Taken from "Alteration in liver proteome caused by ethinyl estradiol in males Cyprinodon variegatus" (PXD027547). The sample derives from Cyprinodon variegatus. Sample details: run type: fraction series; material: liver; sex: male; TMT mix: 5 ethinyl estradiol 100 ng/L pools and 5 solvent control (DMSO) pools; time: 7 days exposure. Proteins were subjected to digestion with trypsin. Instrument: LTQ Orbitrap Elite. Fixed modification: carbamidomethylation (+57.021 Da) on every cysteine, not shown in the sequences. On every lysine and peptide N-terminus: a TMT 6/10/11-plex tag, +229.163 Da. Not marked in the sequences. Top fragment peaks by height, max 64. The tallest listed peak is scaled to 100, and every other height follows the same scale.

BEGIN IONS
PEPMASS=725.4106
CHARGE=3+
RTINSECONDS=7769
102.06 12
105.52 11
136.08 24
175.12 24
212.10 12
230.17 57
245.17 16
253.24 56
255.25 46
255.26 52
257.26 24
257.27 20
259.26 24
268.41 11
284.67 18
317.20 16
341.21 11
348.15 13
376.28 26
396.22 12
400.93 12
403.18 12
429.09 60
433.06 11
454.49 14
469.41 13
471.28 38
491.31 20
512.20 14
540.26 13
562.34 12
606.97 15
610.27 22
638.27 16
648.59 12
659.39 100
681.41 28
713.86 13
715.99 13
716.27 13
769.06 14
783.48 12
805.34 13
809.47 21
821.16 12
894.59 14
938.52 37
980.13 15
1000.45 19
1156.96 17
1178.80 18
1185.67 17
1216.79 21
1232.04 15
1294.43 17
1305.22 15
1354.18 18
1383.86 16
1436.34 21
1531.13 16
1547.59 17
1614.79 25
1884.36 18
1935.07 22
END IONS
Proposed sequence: SPGPLQEVTYTIPADK
P(correct): 0.99
Not ruled out: nothing close
PTMs: only the fixed ones
Chemical formula: C93[13C]8H162N20[15N]2O30
Mass error: +2.9 ppm
Bonds covered: 9 of 15
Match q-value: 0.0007
Precursor neutral mass: 2173.210 Da
Residues whose order the peaks leave open: P2-G3, P4-L5, V8-I12
Fragment annotation: imm E = 102.06, imm Y = 136.08, intact tag = 230.17, b1 = 317.20, y1 = 376.28, internal GPLQ = 396.22, b3 = 471.28, y2 = 491.31, y3 = 562.34, y4 = 659.39, b5 = 681.41, b6 = 809.47, b7 = 938.52